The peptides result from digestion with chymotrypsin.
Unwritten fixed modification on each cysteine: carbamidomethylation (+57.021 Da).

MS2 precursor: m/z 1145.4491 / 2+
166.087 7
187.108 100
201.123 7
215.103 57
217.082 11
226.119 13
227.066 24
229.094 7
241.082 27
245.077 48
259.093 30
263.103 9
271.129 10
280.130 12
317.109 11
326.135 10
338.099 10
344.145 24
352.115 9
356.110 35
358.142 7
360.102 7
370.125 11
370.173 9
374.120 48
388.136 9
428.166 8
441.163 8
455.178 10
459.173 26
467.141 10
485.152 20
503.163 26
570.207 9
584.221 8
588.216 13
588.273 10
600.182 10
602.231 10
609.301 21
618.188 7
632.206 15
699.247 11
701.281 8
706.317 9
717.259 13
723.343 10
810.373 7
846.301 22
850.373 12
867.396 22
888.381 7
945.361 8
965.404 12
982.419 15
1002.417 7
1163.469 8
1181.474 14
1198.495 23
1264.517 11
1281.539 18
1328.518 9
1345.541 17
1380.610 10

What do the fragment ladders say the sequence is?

The precursor's neutral mass is 2288.884 Da, given m/z 1145.4491 and charge 2+.

We read the y series from the C-terminus, starting from water plus a proton (19.018):
y1 166.087: +147.069 = F
y2 280.130: +114.043 = N
y 609.301: +329.171 = a gap that this step does not resolve
y 723.343: +114.042 = N
y 810.373: +87.030 = S
y 867.396: +57.023 = G
y 982.419: +115.023 = maybe D
y 1198.495: +216.076 = tentatively D + T, or E + S, order unknown
y 1345.541: +147.046 = M(+15.99)
Step from the final y ion to the whole peptide (MH+): 944.35 = a gap that this step does not resolve

b ions read from the N-terminal end; the starting point is a proton (1.007):
b2 215.103: +214.096 = tentatively D + V, order unknown
b3 344.145: +129.042 = E
b4 459.173: +115.028 = D
b5 588.216: +129.043 = E
b6 717.259: +129.043 = E
b7 846.301: +129.042 = E
b8 945.361: +99.060 = V

So far the sequence reads <214.096>EDEEEVM(+15.99)<216.076><115.023>GSN<329.171>NF, with masses in place of the unread parts.

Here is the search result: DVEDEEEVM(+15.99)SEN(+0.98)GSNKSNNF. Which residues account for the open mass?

DV weighs 214.095, for the gap of 214.096.
SE weighs 216.075, for the gap of 216.076.
N(+0.98) weighs 115.027, for the gap of 115.023.
KSN weighs 329.170, for the gap of 329.171.
Its calculated mass is 2288.886 Da, and the precursor gives 2288.884.

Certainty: 0.99
Fragment annotation: 166.087 y(1); 187.108 a(2); 215.103 b(2); 217.082 internal SE; 227.066 internal ED-H2O; 229.094 internal NN; 241.082 internal EE-H2O; 245.077 internal ED; 259.093 internal EE; 263.103 y(2)-NH3; 280.130 y(2); 326.135 b(3)-H2O; 344.145 b(3); 356.110 internal EDE-H2O; 370.125 internal EEE-H2O; 374.120 internal EDE; 388.136 internal EEE; 441.163 b(4)-H2O; 459.173 b(4); 503.163 internal EDEE; 570.207 b(5)-H2O; 588.216 b(5); 609.301 y(5); 699.247 b(6)-H2O; 706.317 y(6)-NH3; 717.259 b(6); 723.343 y(6); 810.373 y(7); 846.301 b(7); 850.373 y(8)-NH3; 867.396 y(8); 945.361 b(8); 965.404 y(9)-NH3; 982.419 y(9); 1181.474 y(11)-NH3; 1198.495 y(11); 1281.539 y(12)-CH4SO; 1328.518 y(12)-NH3; 1345.541 y(12); 1380.610 y(13)-CH4SO